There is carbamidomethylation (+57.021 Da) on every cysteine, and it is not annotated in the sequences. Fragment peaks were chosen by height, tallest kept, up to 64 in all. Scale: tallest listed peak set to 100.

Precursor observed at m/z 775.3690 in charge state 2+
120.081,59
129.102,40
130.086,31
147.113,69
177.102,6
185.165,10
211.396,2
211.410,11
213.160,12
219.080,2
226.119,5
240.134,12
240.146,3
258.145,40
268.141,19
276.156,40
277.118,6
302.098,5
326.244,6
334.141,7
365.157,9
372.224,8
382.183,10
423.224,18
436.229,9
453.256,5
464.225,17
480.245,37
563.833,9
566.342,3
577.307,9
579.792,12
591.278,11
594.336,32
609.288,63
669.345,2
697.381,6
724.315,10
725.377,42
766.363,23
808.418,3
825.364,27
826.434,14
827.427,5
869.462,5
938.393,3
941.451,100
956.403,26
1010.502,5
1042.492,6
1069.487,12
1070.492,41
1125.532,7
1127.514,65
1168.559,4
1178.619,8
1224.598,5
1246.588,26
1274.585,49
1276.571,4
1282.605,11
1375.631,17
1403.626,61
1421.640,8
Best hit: [Gln->pyro-Glu]-QRNVLMTDEGFEK (0.99)
Calculated monoisotopic mass: 1548.7242 Da | Matched intensity: 88% | Bond coverage: 11 of 12 | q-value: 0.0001 | Protein: Protein translocase subunit SecA (secA, Q55709) | Location: 261-273 | Taxon: Synechocystis sp. | Residues whose order the peaks leave open: Q1-R2
Fragment annotation:
120.081,59 [imm. F]
129.102,40 [y1-H2O]
130.086,31 [y1-NH3]
147.113,69 [y1]
177.102,6 [?]
185.165,10 [int. VL-CO]
211.396,2 [?]
211.410,11 [?]
213.160,12 [int. VL]
219.080,2 [?]
226.119,5 [?]
240.134,12 [?]
240.146,3 [a2]
258.145,40 [y2-H2O]
268.141,19 [b2]
276.156,40 [y2]
277.118,6 [int. FE]
302.098,5 [int. DEG]
326.244,6 [?]
334.141,7 [int. EGF]
365.157,9 [b3-NH3]
372.224,8 [?]
382.183,10 [b3]
423.224,18 [y3]
436.229,9 [?]
453.256,5 [?]
464.225,17 [b4-NH3]
480.245,37 [y4]
563.833,9 [?]
566.342,3 [a5]
577.307,9 [b5-NH3]
579.792,12 [?]
591.278,11 [y5-H2O]
594.336,32 [b5]
609.288,63 [y5]
669.345,2 [?]
697.381,6 [a6]
724.315,10 [y6]
725.377,42 [b6]
766.363,23 [precursor-H2O 2+]
808.418,3 [b7-H2O]
825.364,27 [y7]
826.434,14 [?]
827.427,5 [?]
869.462,5 [?]
938.393,3 [y8-H2O]
941.451,100 [b8]
956.403,26 [y8]
1010.502,5 [?]
1042.492,6 [a9]
1069.487,12 [y9]
1070.492,41 [b9]
1125.532,7 [?]
1127.514,65 [b10]
1168.559,4 [y10]
1178.619,8 [?]
1224.598,5 [?]
1246.588,26 [a11]
1274.585,49 [b11]
1276.571,4 [?]
1282.605,11 [y11]
1375.631,17 [a12]
1403.626,61 [b12]
1421.640,8 [?]

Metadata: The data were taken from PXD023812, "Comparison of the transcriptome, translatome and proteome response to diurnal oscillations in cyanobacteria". Taxon: Synechocystis sp. PCC 6803 substr. GT-I. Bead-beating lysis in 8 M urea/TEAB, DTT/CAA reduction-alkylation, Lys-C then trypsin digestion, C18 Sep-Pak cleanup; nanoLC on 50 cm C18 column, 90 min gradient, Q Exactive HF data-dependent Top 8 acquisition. The sample: strain: PCC 6803 substrain GT-I; material: cells; medium: BG-11; setting: turbidostat photobioreactor, artificial day-night light regime, 7% CO2. Enzyme used for proteolysis: trypsin. Tandem mass spectra were obtained on Q Exactive HF by means of HCD fragmentation.